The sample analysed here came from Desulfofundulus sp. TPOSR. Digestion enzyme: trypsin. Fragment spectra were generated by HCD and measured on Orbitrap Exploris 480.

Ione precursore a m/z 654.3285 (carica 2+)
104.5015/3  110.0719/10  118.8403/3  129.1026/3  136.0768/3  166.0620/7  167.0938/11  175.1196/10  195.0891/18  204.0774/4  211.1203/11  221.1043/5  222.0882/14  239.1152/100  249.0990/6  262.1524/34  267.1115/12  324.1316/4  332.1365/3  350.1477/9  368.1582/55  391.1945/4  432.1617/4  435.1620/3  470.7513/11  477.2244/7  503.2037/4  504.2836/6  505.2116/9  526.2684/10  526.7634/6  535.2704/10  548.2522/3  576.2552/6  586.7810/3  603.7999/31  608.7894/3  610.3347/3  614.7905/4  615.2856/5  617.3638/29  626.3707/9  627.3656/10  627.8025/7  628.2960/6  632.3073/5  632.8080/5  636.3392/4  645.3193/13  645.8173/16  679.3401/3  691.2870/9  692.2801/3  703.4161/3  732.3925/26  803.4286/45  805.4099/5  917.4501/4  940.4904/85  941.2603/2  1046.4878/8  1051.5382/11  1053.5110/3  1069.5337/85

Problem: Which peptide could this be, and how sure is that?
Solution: THEHADLLESR - probable, 90%

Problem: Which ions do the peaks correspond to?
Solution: 110.0719 H immonium, 175.1196 y1, 211.1203 a2, 221.1043 b2-H2O, 239.1152 b2, 249.0990 int(HE-H2O), 262.1524 y2, 267.1115 int(HE), 324.1316 int(HAD), 350.1477 b3-H2O, 368.1582 b3, 391.1945 y3, 470.7513 y8^2, 504.2836 y4, 526.2684 y9-H2O^2, 535.2704 y9^2, 576.2552 b5, 603.7999 y10^2, 617.3638 y5, 645.3193 prec-H2O^2, 645.8173 prec-NH3^2, 691.2870 b6, 732.3925 y6, 803.4286 y7, 917.4501 b8, 940.4904 y8, 1046.4878 b9, 1069.5337 y9

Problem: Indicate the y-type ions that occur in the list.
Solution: y1, y2, y3, y4, y5, y6, y7, y8, y9 and y10.

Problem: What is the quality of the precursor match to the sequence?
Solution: Referenced to the computed m/z of 654.3206, the error is +12.1 ppm.

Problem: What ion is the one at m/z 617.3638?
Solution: The ion observed at m/z 617.3638 is y5. It represents the last 5 residues (LLESR), charge 1+.